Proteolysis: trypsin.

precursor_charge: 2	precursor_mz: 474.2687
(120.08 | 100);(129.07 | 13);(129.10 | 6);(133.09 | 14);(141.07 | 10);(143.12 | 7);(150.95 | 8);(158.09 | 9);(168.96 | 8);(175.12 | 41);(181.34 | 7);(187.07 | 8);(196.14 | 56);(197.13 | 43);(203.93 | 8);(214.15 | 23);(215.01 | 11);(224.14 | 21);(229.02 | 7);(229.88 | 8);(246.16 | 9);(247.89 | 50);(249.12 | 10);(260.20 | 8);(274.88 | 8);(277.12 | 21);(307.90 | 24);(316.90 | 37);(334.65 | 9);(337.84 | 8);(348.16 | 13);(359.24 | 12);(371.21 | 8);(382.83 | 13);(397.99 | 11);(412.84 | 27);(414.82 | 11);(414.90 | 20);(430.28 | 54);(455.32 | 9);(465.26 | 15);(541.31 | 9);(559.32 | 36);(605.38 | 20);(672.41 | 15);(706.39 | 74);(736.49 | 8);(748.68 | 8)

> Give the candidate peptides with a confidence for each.
QLFEALAR [99%]

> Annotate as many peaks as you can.
120.08: imm F, 158.09: y1-NH3, 175.12: y1, 214.15: a2, 224.14: b2-H2O, 246.16: y2, 249.12: internal FE-CO, 277.12: internal FE, 348.16: internal FEA, 359.24: y3, 371.21: b3-H2O, 430.28: y4, 465.26: precursor-H2O^2, 541.31: y5-H2O, 559.32: y5, 706.39: y6